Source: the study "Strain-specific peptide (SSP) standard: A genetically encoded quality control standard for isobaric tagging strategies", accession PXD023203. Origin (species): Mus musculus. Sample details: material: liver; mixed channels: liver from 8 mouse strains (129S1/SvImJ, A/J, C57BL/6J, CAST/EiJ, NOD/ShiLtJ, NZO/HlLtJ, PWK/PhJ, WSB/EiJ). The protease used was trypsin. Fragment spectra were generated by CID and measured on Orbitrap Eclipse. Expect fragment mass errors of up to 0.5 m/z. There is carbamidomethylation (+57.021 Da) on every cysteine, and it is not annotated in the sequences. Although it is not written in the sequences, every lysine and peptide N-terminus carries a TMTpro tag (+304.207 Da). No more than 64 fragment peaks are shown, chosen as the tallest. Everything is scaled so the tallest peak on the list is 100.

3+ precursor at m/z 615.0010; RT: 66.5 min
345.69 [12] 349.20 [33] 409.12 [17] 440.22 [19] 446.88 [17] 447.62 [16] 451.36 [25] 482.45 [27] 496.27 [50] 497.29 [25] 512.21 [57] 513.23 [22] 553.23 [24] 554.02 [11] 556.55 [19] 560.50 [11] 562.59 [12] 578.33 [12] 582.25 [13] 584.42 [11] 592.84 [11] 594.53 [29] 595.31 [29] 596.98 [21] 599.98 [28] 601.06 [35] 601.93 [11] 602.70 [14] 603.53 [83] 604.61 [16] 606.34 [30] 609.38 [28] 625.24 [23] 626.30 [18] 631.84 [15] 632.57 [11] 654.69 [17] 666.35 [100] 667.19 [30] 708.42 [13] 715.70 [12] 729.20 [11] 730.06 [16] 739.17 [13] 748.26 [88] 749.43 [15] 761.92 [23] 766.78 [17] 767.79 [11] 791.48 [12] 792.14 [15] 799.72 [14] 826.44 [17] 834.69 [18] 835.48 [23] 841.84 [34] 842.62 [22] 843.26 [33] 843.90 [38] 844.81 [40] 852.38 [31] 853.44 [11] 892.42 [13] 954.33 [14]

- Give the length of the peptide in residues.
  Residue count: 14.

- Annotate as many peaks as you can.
  349.20 (y3), 512.21 (y4), 625.24 (y5), 852.38 (y7), 606.34 (b3), 835.48 (b5), 892.42 (b6), 496.27 (b7^2), 553.23 (b8^2), 666.35 (b10^2), 748.26 (b11^2), 791.48 (b12^2), 601.06 (b9-18^2), 578.33 (a3), 513.23 (y4+i), 853.44 (y7+i)

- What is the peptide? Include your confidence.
  ATETQGVNLLYSSR [99%]